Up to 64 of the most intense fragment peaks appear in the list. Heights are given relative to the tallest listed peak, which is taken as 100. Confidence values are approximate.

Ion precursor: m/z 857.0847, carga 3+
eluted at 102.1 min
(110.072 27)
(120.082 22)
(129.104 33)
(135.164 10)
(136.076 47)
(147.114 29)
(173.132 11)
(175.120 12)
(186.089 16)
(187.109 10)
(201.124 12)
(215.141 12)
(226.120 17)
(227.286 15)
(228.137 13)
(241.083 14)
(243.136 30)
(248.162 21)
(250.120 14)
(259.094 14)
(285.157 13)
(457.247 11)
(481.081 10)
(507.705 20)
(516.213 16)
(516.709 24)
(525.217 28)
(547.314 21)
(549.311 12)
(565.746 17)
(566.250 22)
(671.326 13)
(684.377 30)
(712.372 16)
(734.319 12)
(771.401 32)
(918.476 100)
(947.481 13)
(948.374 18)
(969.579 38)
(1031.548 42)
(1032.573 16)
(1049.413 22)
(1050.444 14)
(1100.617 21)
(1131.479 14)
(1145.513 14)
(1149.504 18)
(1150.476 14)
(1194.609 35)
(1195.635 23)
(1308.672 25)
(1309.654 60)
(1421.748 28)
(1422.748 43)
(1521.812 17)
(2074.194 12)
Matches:
1) EENKSDMNTVLNYIFSHAQ(+0.98)VTK 0.95
Modifications: deamidation on Q19 | Molecular formula: C111H173N29O39S | Calculated monoisotopic mass: 2568.2166 Da | Precursor mass error: +6.1 ppm | Cleavages seen: 13 of 21 | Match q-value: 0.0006 | Protein's organism: Homo sapiens | Measured neutral mass: 2568.232 Da | Residues whose order the peaks leave open: N3-N8, A18-V20
Marked peaks: 110.072 is immonium H | 120.082 is immonium F | 129.104 is y1-H2O | 136.076 is immonium Y | 147.114 is y1 | 201.124 is int(TV) | 228.137 is int(LN) | 241.083 is b2-H2O | 248.162 is y2 | 259.094 is b2 | 516.213 is b9-H2O^2+ | 516.709 is b9-NH3^2+ | 525.217 is b9^2+ | 547.314 is y5 | 565.746 is b10-H2O^2+ | 566.250 is b10-H2O^2+ M+1 | 684.377 is y6 | 771.401 is y7 | 918.476 is y8 | 948.374 is b8 | 1031.548 is y9 | 1049.413 is b9 | 1131.479 is b10-NH3 | 1194.609 is y10 | 1308.672 is y11 | 1421.748 is y12 | 1422.748 is y12 M+1

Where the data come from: The sample material stems from Homo sapiens. Conditions of this sample: material: RNA pull-down eluate; treatment: bait: biotinylated antisense HILPS RNA (control). The proteins underwent trypsin digestion. Fragmentation: HCD; instrument: Q Exactive.